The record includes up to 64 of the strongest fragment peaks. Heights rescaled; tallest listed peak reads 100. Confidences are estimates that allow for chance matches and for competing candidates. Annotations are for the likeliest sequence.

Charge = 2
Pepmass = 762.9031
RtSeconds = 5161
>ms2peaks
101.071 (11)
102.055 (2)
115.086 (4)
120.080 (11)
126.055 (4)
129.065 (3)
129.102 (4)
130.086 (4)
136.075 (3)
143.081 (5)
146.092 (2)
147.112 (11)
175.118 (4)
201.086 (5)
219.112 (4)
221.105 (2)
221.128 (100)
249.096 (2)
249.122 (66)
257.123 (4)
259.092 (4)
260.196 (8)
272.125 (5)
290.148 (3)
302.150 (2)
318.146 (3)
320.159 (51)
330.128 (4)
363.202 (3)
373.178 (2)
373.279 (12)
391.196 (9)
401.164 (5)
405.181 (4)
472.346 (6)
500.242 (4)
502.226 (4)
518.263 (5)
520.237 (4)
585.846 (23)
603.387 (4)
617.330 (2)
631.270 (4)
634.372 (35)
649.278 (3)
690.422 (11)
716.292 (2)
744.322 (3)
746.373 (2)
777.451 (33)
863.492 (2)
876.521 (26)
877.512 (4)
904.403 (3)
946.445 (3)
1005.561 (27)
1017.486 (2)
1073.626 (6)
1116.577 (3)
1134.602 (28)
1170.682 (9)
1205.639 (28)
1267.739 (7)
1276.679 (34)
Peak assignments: [(221.13, "a2"), (249.12, "b2"), (320.16, "b3"), (1276.68, "y12"), (777.45, "y7"), (1134.60, "y10"), (1205.64, "y11"), (1005.56, "y9"), (876.52, "y8"), (373.28, "y3"), (147.11, "y1"), (690.42, "y6"), (120.08, "Imm-F"), (391.20, "b4"), (260.20, "y2"), (472.35, "y4"), (272.13, "internal-AAE"), (143.08, "internal-AA"), (201.09, "internal-AE"), (401.16, "internal-AAEE"), (130.09, "y1-NH3"), (129.10, "y1-H2O"), (502.23, "b5-H2O"), (520.24, "b5"), (330.13, "internal-AEE"), (259.09, "internal-EE"), (631.27, "b6-H2O"), (219.11, "internal-FA"), (603.39, "y5"), (115.09, "internal-AA-CO"), (405.18, "internal-VSSM"), (649.28, "b6"), (363.20, "a4"), (290.15, "internal-FAA"), (318.15, "internal-SMV"), (904.40, "b9-H2O"), (302.15, "b3-H2O"), (102.06, "Imm-E")]
Interpretation: TFAAEEVSSMVLIK, high, 99%
Chemical formula: C68H113N15O22S
Backbone bonds with an ion: 12 of 13
Probable second peptide in the scan: AGQPPPLTIVFVER/2 at m/z 762.43, with b2 129.07, y1 175.12, b3 257.12, y7 863.49, y9 1073.63, y10 1170.68, y11 1267.74

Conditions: Species: Marchantia polymorpha. Sample conditions: run type: fraction series; material: thallus with rhizoids; pooled conditions: Tak-1, Tak-2, Mpfer-1, Mpmri-1; extract: strong cation exchange fractionation; fraction: SCX fraction 6. The protein sample was treated with trypsin for digestion. Instrument used: Q Exactive Plus. Fragmentation used: HCD.